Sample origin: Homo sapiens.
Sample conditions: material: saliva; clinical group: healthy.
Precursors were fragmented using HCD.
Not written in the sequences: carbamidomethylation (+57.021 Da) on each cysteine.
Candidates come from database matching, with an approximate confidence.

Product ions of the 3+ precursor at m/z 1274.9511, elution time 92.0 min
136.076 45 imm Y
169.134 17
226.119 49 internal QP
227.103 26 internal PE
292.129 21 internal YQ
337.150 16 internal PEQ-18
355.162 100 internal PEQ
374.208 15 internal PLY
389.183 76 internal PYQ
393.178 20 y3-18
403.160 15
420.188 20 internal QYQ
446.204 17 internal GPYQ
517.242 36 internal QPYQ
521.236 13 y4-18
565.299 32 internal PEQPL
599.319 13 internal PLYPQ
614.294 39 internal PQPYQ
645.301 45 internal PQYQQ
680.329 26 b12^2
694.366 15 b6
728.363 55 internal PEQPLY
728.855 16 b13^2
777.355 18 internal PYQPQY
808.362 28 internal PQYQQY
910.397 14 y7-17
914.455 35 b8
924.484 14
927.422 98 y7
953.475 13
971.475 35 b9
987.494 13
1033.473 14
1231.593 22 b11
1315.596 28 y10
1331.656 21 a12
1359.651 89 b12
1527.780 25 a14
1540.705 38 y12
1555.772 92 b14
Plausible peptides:
1. IGRFGYGYGPYQPVPEQPLYPQPYQPQYQQYT 0.90
Modifications: none
Formula: C182H248N42O50
Precursor mass error: +4.2 ppm
Cleavages seen: 10 of 31
Protein match: Statherin (STATH, P02808)
Taxon: Homo sapiens
Observed mass: 3821.831 Da
Order taken from the database: I1-Y6, G7-Y8, P10-Y11, P15-Y20, P21-Q22, P23-Q25, P26-T32